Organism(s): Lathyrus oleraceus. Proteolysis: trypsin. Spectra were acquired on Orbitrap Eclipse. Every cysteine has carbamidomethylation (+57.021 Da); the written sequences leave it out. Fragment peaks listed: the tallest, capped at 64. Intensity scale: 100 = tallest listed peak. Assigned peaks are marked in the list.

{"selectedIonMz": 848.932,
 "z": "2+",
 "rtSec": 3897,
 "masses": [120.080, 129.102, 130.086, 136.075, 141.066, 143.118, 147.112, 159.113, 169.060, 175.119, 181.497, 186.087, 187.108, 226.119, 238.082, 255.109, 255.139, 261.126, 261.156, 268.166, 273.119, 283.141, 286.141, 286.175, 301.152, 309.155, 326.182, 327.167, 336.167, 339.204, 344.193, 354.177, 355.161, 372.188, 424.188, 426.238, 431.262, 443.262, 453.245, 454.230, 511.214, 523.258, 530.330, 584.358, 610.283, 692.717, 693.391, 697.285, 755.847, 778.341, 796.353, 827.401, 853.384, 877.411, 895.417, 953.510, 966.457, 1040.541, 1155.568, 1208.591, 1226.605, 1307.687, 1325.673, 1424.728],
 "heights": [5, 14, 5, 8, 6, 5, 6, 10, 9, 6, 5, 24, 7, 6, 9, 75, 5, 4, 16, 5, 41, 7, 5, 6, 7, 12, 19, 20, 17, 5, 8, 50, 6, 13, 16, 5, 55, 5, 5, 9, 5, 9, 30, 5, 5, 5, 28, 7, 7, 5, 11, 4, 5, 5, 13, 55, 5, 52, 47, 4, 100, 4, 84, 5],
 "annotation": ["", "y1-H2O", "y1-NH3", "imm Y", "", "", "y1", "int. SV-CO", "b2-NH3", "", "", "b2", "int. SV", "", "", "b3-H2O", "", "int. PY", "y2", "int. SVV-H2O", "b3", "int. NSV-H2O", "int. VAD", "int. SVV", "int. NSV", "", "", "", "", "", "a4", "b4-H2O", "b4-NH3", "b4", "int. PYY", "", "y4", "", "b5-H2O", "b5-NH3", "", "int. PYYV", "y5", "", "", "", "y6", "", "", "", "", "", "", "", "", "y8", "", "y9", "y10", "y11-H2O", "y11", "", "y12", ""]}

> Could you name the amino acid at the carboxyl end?
K (lysine).

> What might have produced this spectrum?
ANSVVADSPYYVGLNK, 0.99

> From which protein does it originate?
Aminotransferase acs10 (KIW84_025281, A0A9D4YJ55, Pisum sativum), residues 82 to 97.

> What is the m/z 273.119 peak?
m/z: 273.119 | Ion: b3 | Description: the first 3 residues (ANS), charge 1+